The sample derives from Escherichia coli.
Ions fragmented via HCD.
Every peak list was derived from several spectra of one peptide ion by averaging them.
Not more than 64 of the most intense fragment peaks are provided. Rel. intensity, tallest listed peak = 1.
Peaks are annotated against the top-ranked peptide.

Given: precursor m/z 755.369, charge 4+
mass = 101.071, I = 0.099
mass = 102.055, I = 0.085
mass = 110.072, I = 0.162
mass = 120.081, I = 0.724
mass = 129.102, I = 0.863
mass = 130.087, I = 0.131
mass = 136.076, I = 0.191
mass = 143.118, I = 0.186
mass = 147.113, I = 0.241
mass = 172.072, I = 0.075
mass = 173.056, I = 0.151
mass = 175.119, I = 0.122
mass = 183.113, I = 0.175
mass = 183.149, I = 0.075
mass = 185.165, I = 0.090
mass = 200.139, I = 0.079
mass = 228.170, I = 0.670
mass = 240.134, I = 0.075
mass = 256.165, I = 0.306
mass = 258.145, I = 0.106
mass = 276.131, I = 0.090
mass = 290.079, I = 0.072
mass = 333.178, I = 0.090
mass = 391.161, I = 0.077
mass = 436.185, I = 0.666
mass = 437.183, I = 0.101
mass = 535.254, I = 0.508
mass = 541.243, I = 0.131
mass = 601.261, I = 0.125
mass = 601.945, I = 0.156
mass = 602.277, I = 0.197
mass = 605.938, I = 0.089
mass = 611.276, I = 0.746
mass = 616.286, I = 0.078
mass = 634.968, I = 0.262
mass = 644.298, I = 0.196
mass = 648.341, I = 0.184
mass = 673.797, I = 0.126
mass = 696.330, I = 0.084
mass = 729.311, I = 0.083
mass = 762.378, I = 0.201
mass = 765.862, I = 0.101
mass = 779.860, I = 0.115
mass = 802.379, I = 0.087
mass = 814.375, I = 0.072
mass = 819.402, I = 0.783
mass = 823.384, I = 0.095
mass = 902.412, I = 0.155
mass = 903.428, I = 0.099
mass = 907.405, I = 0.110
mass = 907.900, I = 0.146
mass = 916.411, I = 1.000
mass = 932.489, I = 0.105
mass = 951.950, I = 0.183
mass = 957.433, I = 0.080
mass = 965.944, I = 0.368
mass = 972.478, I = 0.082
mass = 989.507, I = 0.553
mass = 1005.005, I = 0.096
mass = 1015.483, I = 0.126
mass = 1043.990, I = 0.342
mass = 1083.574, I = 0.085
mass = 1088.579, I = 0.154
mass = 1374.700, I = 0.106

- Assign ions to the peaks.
  immonium Q at 101.071 | immonium E at 102.055 | immonium H at 110.072 | immonium F at 120.081 | y1-H2O at 129.102 | y1-NH3 at 130.087 | immonium Y at 136.076 | y1 at 147.113 | int. GN at 172.072 | a2 at 183.113 | int. VVG at 256.165 | y2-H2O at 258.145 | int. FQ at 276.131 | int. C(cam)E at 290.079 | int. FQD at 391.161 | y3 at 436.185 | y3 iso1 at 437.183 | y4 at 535.254 | b5 at 601.261 | b16+++ at 611.276 | b17+++ at 644.298 | y5 at 648.341 | b19+++ at 696.330 | y6 at 762.378 | b13++ at 779.860 | y7-NH3 at 802.379 | b14-H2O++ at 814.375 | y7 at 819.402 | b14++ at 823.384 | b16-H2O++ at 907.405 | b16-NH3++ at 907.900 | b16++ at 916.411 | y8 at 932.489 | b17-NH3++ at 957.433 | b17++ at 965.944 | y9-NH3 at 972.478 | y9 at 989.507 | b18++ at 1015.483 | b19++ at 1043.990 | y10 at 1088.579

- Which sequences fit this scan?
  {"E(pyro)VFQDLNHHGVYHSGEVVGLGNLVC(cam)EK": "high, 99%"}

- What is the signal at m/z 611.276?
  The ion observed at m/z 611.276 is b16+++. It represents the first 16 residues (EVFQDLNHHGVYHSGE), charge 3+.

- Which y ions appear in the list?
  y1, y3, y4, y5, y6, y7, y8, y9 and y10.

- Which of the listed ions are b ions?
  b5, b13, b14, b16, b17, b18 and b19.

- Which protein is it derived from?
  Uncharacterized protein YbeL (ybeL, P0AAT9), residues 103 to 129.